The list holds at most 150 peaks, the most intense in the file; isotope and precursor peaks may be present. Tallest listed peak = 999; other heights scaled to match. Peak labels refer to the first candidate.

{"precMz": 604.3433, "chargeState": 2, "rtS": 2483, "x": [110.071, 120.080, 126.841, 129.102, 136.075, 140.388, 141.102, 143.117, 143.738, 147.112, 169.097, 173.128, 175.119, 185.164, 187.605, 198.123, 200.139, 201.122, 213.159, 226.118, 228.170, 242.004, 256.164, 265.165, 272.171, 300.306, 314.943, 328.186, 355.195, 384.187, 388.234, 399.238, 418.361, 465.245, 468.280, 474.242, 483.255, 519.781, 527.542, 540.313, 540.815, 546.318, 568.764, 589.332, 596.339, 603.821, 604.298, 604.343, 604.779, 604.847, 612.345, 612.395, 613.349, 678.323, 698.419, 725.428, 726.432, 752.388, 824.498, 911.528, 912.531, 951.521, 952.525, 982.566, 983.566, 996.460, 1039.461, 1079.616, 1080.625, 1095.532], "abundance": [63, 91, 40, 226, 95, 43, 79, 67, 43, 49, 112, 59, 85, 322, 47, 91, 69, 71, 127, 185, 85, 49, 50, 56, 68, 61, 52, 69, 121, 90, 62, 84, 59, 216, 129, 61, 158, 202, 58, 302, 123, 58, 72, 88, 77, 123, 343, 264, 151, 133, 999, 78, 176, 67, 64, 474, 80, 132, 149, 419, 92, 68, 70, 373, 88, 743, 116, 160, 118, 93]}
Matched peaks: 175.12 [y1]; 272.17 [y2]; 612.35 [y6]; 725.43 [y7]; 824.50 [y8]; 911.53 [y9]; 982.57 [y10]; 1079.62 [y11]; 540.31 [y11 2+]; 226.12 [b2]; 384.19 [b4]; 483.26 [b5]; 596.34 [b6]; 465.25 [b5-H2O]; 198.12 [a2]; 604.34 [prec 2+]; 141.10 [PA-CO internal]; 169.10 [PA internal]; 185.16 [VL-CO internal]; 213.16 [VL internal]; 355.20 [PASV internal]; 468.28 [PASVL internal]; 540.82 [y11 2+ isotope]; 604.85 [prec 2+ isotope]; 613.35 [y6 isotope]; 726.43 [y7 isotope]; 912.53 [y9 isotope]; 983.57 [y10 isotope]; 1080.63 [y11 isotope]
Peptide matches:
1) [+57.0215]-APASVLPAATPR, medium, 80%
Precursor neutral mass: 1206.672 Da

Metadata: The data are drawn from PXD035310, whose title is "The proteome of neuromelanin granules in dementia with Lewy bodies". Sampled organism(s): Homo sapiens. Exploratory study of the proteome of neuromelanin granules and the surrounding substantia nigra tissue, isolated by laser microdissection from post-mortem brains of dementia with Lewy bodies cases and healthy controls. Global label-free data-dependent proteomics was validated by targeted parallel reaction monitoring. The digestion used trypsin. Acquired on Orbitrap Fusion Lumos with HCD.